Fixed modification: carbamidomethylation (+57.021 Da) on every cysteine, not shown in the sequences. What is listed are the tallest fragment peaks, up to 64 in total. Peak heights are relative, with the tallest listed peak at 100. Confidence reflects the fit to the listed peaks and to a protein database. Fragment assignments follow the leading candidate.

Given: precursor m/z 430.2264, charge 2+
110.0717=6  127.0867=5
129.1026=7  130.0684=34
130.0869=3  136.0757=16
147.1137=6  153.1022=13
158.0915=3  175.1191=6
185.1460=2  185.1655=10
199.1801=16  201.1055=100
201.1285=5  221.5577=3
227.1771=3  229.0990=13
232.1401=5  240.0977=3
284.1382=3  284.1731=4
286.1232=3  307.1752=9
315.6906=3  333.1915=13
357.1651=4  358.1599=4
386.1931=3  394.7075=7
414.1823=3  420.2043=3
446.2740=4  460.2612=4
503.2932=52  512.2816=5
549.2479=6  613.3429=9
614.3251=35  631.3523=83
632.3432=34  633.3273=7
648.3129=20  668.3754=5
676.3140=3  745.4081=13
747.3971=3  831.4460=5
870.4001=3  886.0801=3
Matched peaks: 175.1191 is y1, 232.1401 is y2, 333.1915 is y3, 446.2740 is y4, 503.2932 is y5, 631.3523 is y6, 229.0990 is b2, 357.1651 is b3, 414.1823 is b4, 158.0915 is y1-NH3, 613.3429 is y6-H2O, 614.3251 is y6-NH3, 307.1752 is y6-H2O(2+), 201.1055 is a2
Best match: [Delta:H(2)C(2)]-AMQGLTGR
Estimated confidence: moderate, 75%
Runners-up: something else [very low, 25%]
Observed mass: 858.438 Da

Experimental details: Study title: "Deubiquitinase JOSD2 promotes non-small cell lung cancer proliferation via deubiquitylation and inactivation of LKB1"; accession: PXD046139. This sample is of Homo sapiens origin. Recorded for this sample: material: cell lysate affinity pull-down. The proteins underwent trypsin digestion. MS/MS on Q Exactive Plus, fragmentation by HCD.